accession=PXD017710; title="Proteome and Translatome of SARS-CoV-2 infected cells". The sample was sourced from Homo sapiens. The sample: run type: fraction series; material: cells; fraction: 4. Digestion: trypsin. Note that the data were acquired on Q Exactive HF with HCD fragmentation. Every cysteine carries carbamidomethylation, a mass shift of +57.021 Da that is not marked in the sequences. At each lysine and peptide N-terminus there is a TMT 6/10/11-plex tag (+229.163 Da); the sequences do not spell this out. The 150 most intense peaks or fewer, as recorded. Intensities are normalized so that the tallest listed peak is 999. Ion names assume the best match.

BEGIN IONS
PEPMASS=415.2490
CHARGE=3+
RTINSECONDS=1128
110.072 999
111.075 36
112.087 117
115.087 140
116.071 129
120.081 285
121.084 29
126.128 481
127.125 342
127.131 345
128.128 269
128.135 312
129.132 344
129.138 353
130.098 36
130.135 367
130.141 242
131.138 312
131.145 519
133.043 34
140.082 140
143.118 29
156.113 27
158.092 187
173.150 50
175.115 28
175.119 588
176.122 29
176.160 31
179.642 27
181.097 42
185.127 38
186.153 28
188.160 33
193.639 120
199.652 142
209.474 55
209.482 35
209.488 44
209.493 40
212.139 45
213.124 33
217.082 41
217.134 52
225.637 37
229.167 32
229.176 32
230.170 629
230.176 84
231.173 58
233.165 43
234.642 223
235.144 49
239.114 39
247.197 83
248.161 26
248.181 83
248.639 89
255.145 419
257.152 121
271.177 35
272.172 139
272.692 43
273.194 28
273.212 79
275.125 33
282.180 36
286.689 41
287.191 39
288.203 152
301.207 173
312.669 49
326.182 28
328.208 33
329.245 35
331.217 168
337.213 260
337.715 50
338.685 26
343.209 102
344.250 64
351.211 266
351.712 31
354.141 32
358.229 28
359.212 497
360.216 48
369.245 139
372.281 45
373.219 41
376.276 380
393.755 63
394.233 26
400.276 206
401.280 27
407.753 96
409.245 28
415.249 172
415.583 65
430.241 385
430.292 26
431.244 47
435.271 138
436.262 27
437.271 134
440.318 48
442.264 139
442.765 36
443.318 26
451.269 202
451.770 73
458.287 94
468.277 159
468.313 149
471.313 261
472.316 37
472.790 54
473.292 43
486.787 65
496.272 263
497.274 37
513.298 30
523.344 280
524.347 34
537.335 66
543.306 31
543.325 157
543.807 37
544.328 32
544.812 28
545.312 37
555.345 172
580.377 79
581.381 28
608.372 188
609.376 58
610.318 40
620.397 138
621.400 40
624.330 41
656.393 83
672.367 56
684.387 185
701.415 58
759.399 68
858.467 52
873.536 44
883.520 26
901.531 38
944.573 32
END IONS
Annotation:
y1	175.119
y2	272.172
y3	343.209
y4	430.241
y5	543.325
y6	672.367
y7	759.399
y8	858.467
b1^2	193.639
b3^2	286.689
b4	701.415
b4^2	351.211
b5^2	407.753
b6	901.531
b6^2	451.269
b7^2	486.787
y1-17	158.092
y2-17	255.145
y3-17	326.182
b2-17	468.313
b3-17	555.345
b4-17	684.387
b6-18	883.520
b6-18^2	442.264
a6	873.536
p-18^3	409.245
p^3	415.249
imm(R-17)	112.087
tag ion	230.170
reporter ion	126.128
reporter ion	127.125
reporter ion	127.131
reporter ion	128.128
reporter ion	128.135
reporter ion	129.132
reporter ion	129.138
reporter ion	130.135
reporter ion	130.141
reporter ion	131.138
reporter ion	131.145
y1 13C	176.122
tag ion 13C	231.173
b4^2 13C	351.712
p^3 13C	415.583
y4 13C	431.244
b6-18^2 13C	442.765
b6^2 13C	451.770
y5 13C	544.328
Top candidate: RVSELSAPR
Match probability: 99%
Formula: C50[13C]4H95N16[15N]O16 | Calculated mass: 1242.7247 Da | Mass error: +0.4 ppm | Cleavages seen: 8 of 8 | Neutral mass: 1242.725 Da | Residues the ladder does not order: none